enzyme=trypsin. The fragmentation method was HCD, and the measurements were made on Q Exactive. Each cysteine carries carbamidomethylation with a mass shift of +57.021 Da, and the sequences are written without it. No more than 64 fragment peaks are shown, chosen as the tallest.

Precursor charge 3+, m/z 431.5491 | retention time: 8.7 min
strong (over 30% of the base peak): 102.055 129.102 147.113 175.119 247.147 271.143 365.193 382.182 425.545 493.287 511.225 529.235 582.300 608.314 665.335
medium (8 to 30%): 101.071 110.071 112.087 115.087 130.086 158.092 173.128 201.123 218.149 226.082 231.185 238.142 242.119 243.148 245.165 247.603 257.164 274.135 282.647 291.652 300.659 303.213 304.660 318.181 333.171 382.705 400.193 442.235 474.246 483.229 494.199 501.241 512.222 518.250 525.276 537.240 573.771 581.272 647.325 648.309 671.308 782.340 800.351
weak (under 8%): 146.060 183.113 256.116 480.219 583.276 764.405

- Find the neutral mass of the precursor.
  Computed: 1291.625 Da. Method: (m/z − 1.00728) × 3.

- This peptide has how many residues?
  The peptide has 10 residues.

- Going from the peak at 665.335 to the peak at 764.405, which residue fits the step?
  The peaks are 99.070 apart, matching valine (V) with residue mass 99.068.

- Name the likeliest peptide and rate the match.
  ENREVGDW[Trp->Kynurenin]RK 90%

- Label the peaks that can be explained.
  [(147.11, "y1 +K"), (303.21, "y2 +R"), (493.29, "y3 +W[Trp->Kynurenin]"), (247.15, "y3²⁺"), (608.31, "y4 +D"), (304.66, "y4²⁺"), (665.34, "y5 +G"), (333.17, "y5²⁺"), (764.41, "y6 +V"), (382.71, "y6²⁺"), (525.28, "y8²⁺ +RE"), (582.30, "y9²⁺ +N"), (400.19, "b3 +ENR"), (529.24, "b4 +E"), (800.35, "b7 +VGD"), (573.77, "b9²⁺ +W[Trp->Kynurenin]R"), (129.10, "y1-H2O"), (130.09, "y1-NH3"), (647.33, "y5-H2O"), (648.31, "y5-NH3"), (226.08, "b2-H2O"), (382.18, "b3-H2O"), (511.23, "b4-H2O"), (256.12, "b4-H2O²⁺"), (782.34, "b7-H2O"), (102.06, "a1"), (501.24, "a4"), (425.55, "parent-H2O³⁺"), (112.09, "imm(R-NH3)")]

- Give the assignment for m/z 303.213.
  The signal at m/z 303.213 corresponds to y2, namely the last 2 residues (RK), charge 1+.

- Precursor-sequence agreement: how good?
  theoretical_mz=431.5496; error=-1.1 ppm.

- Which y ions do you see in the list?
  y1, y2, y3, y4, y5, y6, y8 and y9.

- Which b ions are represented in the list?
  b3, b4, b7 and b9.